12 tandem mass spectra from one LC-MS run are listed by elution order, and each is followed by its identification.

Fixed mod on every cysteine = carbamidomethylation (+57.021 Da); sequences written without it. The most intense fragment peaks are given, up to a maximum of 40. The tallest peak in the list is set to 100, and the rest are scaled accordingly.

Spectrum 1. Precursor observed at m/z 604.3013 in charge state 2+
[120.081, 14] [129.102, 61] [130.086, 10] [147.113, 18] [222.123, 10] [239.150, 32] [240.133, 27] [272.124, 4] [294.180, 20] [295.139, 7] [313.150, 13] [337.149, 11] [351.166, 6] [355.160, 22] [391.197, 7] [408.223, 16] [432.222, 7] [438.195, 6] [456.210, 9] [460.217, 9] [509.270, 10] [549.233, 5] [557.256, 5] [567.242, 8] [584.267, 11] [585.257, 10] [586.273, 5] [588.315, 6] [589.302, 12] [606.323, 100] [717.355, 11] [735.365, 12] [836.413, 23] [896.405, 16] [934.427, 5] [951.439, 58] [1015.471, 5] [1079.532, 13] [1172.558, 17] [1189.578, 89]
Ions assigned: 147.113 y1 | 294.180 y2 | 408.223 y3 | 509.270 y4 | 606.323 y5 | 735.365 y6 | 836.413 y7 | 951.439 y8 | 1079.532 y9 | 129.102 y1-H2O | 130.086 y1-NH3 | 391.197 y3-NH3 | 588.315 y5-H2O | 589.302 y5-NH3 | 717.355 y6-H2O | 239.150 b2-H2O | 240.133 b2-NH3 | 355.160 b3-NH3 | 456.210 b4-NH3 | 584.267 b5-H2O | 896.405 b8-H2O | 295.139 internal-PTN-H2O | 313.150 internal-PTN | 460.217 internal-PTNF | 120.081 Imm-F
Peptide matches:
- QKDTEPTNFK: near certain, 99%
Calculated mass: 1206.5881 Da
Matched intensity: 74%

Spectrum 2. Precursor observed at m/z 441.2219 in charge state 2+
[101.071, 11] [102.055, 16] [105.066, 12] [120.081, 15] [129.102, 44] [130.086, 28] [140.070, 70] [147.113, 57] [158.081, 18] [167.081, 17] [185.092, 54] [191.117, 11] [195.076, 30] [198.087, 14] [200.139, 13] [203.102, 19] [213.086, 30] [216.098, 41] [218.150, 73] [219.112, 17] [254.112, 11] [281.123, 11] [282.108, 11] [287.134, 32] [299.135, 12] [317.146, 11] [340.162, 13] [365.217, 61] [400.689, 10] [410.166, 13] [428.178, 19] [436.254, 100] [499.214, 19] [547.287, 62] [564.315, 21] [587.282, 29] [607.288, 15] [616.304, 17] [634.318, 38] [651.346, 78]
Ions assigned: 147.113 y1 | 218.150 y2 | 365.217 y3 | 436.254 y4 | 564.315 y5 | 651.346 y6 | 129.102 y1-H2O | 130.086 y1-NH3 | 200.139 y2-H2O | 547.287 y5-NH3 | 634.318 y6-NH3 | 213.086 b2-H2O | 428.178 b4-H2O | 499.214 b5-H2O | 102.055 a1 | 203.102 a2 | 191.117 internal-AF-CO | 198.087 internal-SQ-H2O | 216.098 internal-SQ | 219.112 internal-AF | 287.134 internal-SQA | 299.135 internal-TSQ-H2O | 317.146 internal-TSQ | 101.071 Imm-Q | 120.081 Imm-F
Peptide matches:
- ETSQAFAK: near certain, 99%
Calculated mass: 880.4290 Da
Matched intensity: 72%

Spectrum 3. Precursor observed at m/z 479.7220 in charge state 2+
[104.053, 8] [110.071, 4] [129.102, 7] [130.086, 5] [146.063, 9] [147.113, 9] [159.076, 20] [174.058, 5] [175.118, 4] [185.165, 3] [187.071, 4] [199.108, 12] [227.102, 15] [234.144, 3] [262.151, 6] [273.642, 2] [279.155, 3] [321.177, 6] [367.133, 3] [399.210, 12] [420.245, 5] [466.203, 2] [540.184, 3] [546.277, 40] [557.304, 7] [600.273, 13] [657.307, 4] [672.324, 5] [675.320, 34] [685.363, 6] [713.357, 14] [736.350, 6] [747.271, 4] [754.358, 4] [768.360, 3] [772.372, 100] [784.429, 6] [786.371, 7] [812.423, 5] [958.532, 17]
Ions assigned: 175.118 y1 | 262.151 y2 | 399.210 y3 | 546.277 y4 | 273.642 y4++ | 675.320 y5 | 772.372 y6 | 187.071 b2 | 657.307 y5-H2O | 754.358 y6-H2O | 159.076 a2 | 199.108 internal-PE-CO | 227.102 internal-PE | 110.071 Imm-H
Peptide matches:
- DAPEFHSR: near certain, 99%
Calculated mass: 957.4304 Da
Matched intensity: 61%

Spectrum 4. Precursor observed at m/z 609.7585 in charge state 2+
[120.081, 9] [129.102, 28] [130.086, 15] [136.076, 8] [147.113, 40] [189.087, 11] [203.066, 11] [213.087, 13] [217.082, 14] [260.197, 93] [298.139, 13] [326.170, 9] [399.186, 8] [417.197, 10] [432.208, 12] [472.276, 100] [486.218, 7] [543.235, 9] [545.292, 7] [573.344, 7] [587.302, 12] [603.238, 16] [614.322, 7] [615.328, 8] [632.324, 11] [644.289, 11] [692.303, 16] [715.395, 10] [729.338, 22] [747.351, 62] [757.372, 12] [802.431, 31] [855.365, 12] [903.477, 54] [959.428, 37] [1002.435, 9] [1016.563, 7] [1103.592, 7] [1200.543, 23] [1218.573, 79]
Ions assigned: 147.113 y1 | 692.303 y6 | 855.365 y7 | 1002.435 y8 | 217.082 b2 | 129.102 y1-H2O | 130.086 y1-NH3 | 189.087 a2 | 120.081 Imm-F | 136.076 Imm-Y
Peptide matches:
- SEFYANEACK: very likely, 90%
Calculated mass: 1217.5023 Da
Matched intensity: 19%

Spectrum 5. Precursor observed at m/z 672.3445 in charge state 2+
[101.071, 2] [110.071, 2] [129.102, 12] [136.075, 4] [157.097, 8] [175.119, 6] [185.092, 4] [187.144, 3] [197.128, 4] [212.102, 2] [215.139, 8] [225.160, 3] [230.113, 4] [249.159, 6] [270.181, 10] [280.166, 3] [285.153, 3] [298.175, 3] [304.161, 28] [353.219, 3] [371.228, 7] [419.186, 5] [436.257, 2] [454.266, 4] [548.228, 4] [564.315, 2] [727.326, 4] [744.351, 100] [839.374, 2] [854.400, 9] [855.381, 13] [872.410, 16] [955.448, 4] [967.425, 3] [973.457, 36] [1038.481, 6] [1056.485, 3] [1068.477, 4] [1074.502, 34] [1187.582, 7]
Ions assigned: 175.119 y1 | 304.161 y2 | 419.186 y3 | 548.228 y4 | 744.351 y6 | 872.410 y7 | 973.457 y8 | 1074.502 y9 | 1187.582 y10 | 157.097 b2 | 270.181 b3 | 371.228 b4 | 727.326 y6-NH3 | 854.400 y7-H2O | 855.381 y7-NH3 | 955.448 y8-H2O | 1056.485 y9-H2O | 353.219 b4-H2O | 454.266 b5-H2O | 129.102 a2 | 187.144 internal-LT-CO | 197.128 internal-PV | 212.102 internal-TQ-H2O | 215.139 internal-LT | 230.113 internal-TQ | 101.071 Imm-Q
Peptide matches:
- GVLTTQPVEDER: near certain, 99%
Calculated mass: 1342.6729 Da
Matched intensity: 88%

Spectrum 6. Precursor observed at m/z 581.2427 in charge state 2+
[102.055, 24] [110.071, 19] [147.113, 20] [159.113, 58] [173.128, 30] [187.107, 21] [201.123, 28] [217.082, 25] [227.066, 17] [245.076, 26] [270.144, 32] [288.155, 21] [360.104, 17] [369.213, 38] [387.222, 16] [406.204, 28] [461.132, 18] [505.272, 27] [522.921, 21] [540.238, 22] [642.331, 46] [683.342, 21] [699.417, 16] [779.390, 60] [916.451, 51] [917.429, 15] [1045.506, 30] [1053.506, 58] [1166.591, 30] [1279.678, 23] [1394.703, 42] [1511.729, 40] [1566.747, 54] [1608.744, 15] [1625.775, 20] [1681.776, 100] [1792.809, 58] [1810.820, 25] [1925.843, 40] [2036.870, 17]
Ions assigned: 147.113 y1 | 683.342 y5 | 917.429 y7 | 245.076 b2 | 227.066 b2-H2O | 461.132 b4-H2O | 102.055 a1 | 217.082 a2
Peptide matches:
- EDSM[Oxidation]MEYLK: very likely, 90%
Calculated mass: 1160.4730 Da
Matched intensity: 13%

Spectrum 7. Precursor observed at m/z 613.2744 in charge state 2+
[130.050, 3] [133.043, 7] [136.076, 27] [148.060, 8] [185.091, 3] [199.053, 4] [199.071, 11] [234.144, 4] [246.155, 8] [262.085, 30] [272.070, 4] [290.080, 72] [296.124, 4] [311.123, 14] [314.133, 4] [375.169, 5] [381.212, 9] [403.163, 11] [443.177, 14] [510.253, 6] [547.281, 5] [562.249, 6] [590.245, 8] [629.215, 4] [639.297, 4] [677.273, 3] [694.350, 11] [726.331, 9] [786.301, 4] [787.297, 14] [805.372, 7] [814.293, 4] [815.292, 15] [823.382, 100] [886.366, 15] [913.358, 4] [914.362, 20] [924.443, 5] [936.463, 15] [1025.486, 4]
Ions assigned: 234.144 y2 | 381.212 y3 | 510.253 y4 | 639.297 y5 | 726.331 y6 | 823.382 y7 | 936.463 y8 | 290.080 b2 | 403.163 b3 | 805.372 y7-H2O | 272.070 b2-H2O | 133.043 a1 | 262.085 a2 | 375.169 a3 | 185.091 internal-PS | 296.124 internal-PSE-H2O | 314.133 internal-PSE | 443.177 internal-PSEE | 590.245 internal-PSEEF | 677.273 internal-PSEEFS
Peptide matches:
- CEIPSEEFSK: near certain, 99%
Calculated mass: 1224.5333 Da
Matched intensity: 63%

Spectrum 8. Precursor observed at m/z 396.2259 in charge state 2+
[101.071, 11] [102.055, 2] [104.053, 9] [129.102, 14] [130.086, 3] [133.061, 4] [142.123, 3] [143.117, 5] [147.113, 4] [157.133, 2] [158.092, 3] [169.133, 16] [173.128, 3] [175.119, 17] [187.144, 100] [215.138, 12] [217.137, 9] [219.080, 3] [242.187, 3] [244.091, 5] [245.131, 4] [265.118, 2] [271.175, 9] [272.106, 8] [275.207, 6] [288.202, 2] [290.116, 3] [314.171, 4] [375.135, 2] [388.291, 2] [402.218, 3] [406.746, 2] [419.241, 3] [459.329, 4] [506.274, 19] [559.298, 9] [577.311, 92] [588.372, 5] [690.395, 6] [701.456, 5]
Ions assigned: 175.119 y1 | 288.202 y2 | 419.241 y3 | 506.274 y4 | 577.311 y5 | 690.395 y6 | 215.138 b2 | 158.092 y1-NH3 | 271.175 y2-NH3 | 402.218 y3-NH3 | 559.298 y5-H2O | 187.144 a2 | 217.137 internal-ML-CO | 219.080 internal-SM | 245.131 internal-ML | 272.106 internal-ASM-H2O | 290.116 internal-ASM | 104.053 Imm-M
Peptide matches:
- TLASMLR: near certain, 99%
Calculated mass: 790.4371 Da
Matched intensity: 74%

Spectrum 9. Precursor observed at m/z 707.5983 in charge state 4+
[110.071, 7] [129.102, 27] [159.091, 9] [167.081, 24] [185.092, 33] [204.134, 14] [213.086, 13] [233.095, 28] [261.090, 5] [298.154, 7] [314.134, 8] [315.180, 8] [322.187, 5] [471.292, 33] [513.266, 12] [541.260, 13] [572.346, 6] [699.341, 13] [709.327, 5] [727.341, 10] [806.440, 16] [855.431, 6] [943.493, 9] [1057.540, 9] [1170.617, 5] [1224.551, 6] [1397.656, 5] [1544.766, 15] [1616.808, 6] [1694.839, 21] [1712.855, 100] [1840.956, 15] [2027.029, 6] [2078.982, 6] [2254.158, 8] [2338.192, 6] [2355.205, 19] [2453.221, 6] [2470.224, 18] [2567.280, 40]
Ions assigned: 204.134 y2 | 471.292 y5 | 806.440 y8 | 943.493 y9 | 1057.540 y10 | 1170.617 y11 | 1544.766 y15 | 1712.855 y17 | 1840.956 y18 | 2027.029 y19 | 2254.158 y22 | 2355.205 y23 | 2470.224 y24 | 2567.280 y25 | 261.090 b2 | 129.102 y1-H2O | 1694.839 y17-H2O | 2338.192 y23-NH3 | 2453.221 y24-NH3 | 233.095 a2 | 185.092 internal-PD-CO | 213.086 internal-PD | 314.134 internal-PDT | 315.180 internal-WK | 541.260 internal-PDTGGL | 110.071 Imm-H | 159.091 Imm-W
Peptide matches:
- EMPDTGGLWKPASSAEINHSFTPGLGK: near certain, 99%
Calculated mass: 2826.3647 Da
Matched intensity: 81%

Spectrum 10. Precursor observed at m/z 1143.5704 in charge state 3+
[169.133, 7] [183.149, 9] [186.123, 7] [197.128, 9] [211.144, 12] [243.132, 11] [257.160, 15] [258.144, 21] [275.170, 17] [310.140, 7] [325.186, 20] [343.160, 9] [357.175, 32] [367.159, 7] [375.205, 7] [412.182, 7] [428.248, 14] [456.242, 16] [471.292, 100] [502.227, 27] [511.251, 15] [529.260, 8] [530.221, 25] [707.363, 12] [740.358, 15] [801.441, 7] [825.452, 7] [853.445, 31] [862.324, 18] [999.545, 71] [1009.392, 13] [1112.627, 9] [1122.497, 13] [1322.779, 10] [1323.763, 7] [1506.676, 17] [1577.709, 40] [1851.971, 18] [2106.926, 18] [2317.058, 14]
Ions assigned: 275.170 y2 | 471.292 y4 | 801.441 y8 | 999.545 y10 | 1112.627 y11 | 1851.971 y18 | 243.132 b2 | 357.175 b3 | 456.242 b4 | 1506.676 b13 | 1577.709 b14 | 2106.926 b19 | 2317.058 b21 | 257.160 y2-H2O | 258.144 y2-NH3 | 853.445 b8-NH3 | 428.248 a4 | 169.133 internal-VP-CO | 183.149 internal-PI-CO | 197.128 internal-VP | 211.144 internal-PI | 310.140 internal-PPD | 325.186 internal-PVQ | 343.160 internal-ENV | 367.159 internal-PPDG | 529.260 internal-PTSGSV | 530.221 internal-PPDGY
Peptide matches:
- LENVLFGPHDCSHAPPDGYPIIPTSGSVPVQK: very likely, 90%
Calculated mass: 3427.6871 Da
Matched intensity: 78%

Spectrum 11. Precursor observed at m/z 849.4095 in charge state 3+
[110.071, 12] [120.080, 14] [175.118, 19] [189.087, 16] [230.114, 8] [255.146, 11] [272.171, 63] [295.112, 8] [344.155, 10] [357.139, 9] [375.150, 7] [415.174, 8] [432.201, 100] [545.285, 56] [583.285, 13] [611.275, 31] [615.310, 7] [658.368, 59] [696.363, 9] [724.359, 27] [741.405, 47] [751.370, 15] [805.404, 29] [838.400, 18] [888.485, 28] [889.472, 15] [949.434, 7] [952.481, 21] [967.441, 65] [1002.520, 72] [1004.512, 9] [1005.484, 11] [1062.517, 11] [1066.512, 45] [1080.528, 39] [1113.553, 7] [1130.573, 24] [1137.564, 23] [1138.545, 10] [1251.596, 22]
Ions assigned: 175.118 y1 | 272.171 y2 | 432.201 y3 | 545.285 y4 | 658.368 y5 | 805.404 y6 | 1066.512 y8 | 375.150 b4 | 611.275 b6 | 724.359 b7 | 838.400 b8 | 967.441 b9 | 1080.528 b10 | 1251.596 b12 | 255.146 y2-NH3 | 415.174 y3-NH3 | 741.405 y6-CH4SO | 1002.520 y8-CH4SO | 1130.573 y9-CH4SO | 357.139 b4-H2O | 949.434 b9-H2O | 1062.517 b10-H2O | 189.087 a2 | 583.285 a6 | 696.363 a7 | 230.114 internal-TQ | 295.112 internal-FM[Oxidation] | 344.155 internal-NTQ | 110.071 Imm-H | 120.080 Imm-F
Peptide matches:
- DTGTVHLNELGNTQNFM[Oxidation]LLCPR: near certain, 99%
Calculated mass: 2545.2053 Da
Matched intensity: 86%

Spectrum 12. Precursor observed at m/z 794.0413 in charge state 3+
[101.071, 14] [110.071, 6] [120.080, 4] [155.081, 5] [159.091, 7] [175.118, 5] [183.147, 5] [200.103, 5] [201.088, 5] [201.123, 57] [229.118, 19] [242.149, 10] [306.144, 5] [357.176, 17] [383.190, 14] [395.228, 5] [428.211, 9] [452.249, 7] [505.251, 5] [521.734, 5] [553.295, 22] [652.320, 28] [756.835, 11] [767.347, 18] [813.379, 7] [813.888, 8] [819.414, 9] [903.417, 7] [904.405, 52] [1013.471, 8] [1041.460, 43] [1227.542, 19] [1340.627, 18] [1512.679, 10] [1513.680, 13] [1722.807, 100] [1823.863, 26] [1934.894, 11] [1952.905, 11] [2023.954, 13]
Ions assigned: 175.118 y1 | 505.251 y4 | 652.320 y5 | 767.347 y6 | 904.405 y7 | 1041.460 y8 | 1227.542 y9 | 1340.627 y10 | 1512.679 y12 | 756.835 y12++ | 813.379 y13++ | 1722.807 y14 | 1823.863 y15 | 1952.905 y16 | 2023.954 y17 | 229.118 b2 | 357.176 b3 | 428.211 b4 | 903.417 y15-H2O++ | 1934.894 y16-H2O | 201.123 a2 | 200.103 internal-QA | 201.088 internal-AE | 242.149 internal-LQ | 383.190 internal-PLGD | 101.071 Imm-Q | 110.071 Imm-H | 120.080 Imm-F | 159.091 Imm-W | 813.888 y13++ isotope | 1513.680 y12 isotope
Peptide matches:
- DLQAETPLGDLWHHDFWGSR: near certain, 99%
Calculated mass: 2379.1032 Da
Matched intensity: 89%

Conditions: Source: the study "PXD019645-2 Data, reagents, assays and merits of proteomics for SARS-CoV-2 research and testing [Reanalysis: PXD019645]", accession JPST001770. Protease: trypsin. Measured on Orbitrap Fusion Lumos.